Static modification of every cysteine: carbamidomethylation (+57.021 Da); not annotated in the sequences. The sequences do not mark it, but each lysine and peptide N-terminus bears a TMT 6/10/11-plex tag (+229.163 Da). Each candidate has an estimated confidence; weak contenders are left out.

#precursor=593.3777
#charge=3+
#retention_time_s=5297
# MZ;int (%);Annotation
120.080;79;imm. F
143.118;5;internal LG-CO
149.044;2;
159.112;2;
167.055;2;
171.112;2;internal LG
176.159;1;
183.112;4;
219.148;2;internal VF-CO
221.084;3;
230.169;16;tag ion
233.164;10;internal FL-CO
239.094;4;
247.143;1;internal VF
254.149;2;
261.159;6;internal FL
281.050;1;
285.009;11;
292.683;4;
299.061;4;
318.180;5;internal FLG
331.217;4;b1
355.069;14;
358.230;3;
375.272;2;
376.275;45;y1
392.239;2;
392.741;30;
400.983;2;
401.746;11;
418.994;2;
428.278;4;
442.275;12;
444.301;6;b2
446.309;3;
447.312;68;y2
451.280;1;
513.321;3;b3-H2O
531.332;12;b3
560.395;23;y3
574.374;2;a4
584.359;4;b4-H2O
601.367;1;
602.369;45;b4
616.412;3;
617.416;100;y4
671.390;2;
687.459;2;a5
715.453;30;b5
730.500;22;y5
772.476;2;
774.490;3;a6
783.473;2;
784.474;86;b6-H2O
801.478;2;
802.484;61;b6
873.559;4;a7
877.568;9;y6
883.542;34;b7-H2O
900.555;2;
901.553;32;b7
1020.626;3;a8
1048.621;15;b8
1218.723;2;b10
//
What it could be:
- TISALSVFLGLAK | 99%
PTMs: only the fixed ones
Formula: C78[13C]8H146N16[15N]2O21
Error: -0.4 ppm
Share of listed intensity explained: 84%
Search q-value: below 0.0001
Protein's organism: Mus musculus
Neutral mass: 1777.111 Da
Order taken from the database: none

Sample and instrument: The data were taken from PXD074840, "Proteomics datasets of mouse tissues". Organism(s): Mus musculus. Sample conditions: strain: C57BL/6N; sex: male and female mixed in TMT set. The digest was prepared with trypsin. Mass spectrometer: Orbitrap Exploris 240. Fragmentation method: HCD.